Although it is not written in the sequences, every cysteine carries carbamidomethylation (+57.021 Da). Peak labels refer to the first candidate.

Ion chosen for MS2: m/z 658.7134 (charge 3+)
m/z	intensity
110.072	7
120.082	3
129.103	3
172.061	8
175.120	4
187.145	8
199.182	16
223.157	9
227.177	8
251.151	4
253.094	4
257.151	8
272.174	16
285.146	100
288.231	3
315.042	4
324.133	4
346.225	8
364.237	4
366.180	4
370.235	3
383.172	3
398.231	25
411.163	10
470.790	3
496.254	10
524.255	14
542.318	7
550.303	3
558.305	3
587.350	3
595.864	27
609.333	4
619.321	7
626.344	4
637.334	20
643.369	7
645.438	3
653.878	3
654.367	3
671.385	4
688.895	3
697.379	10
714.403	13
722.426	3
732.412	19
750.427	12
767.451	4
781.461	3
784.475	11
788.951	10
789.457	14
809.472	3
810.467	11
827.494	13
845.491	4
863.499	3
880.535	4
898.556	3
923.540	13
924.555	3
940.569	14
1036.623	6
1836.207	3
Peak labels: imm. H = 110.072, b1 = 172.061, y1 = 175.120, IL-CO internal = 199.182, HI-CO internal = 223.157, IL internal = 227.177, HI internal = 251.151, DH internal = 253.094, a2 = 257.151, y2 = 272.174, b2 = 285.146, ADH internal = 324.133, HII internal = 364.237, DHI internal = 366.180, a3 = 370.235, b3 = 398.231, SADH internal = 411.163, y9++ = 470.790, y5 = 542.318, y11-NH3++ = 587.350, y11++ = 595.864, y6-NH3 = 626.344, y6 = 643.369, y13++ = 688.895, y7-NH3 = 697.379, y7 = 714.403, y14++ = 732.412, y15++ = 788.951, y15++ 13C = 789.457, y8-H2O = 809.472, y8-NH3 = 810.467, y8 = 827.494, y16++ = 845.491, y9-NH3 = 923.540, y9 = 940.569, y10-NH3 = 1036.623
Candidate: (ac)-EILLSADHIIIATGGRPR, probability 99%
Molecular formula: C87H148N26O26
Theoretical neutral mass: 1973.1058 Da
Error: +6.4 ppm
Bond coverage: 13 of 17
Protein: Thioredoxin reductase 2, mitochondrial (TXNRD2, Q9NNW7)
Location: 176-193
Species: Homo sapiens
Residues whose order the peaks leave open: A6-D7, H8-I9, G14-R16

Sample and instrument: Species of origin: Homo sapiens. Enzymatic digestion was performed using trypsin. Fragmentation: HCD.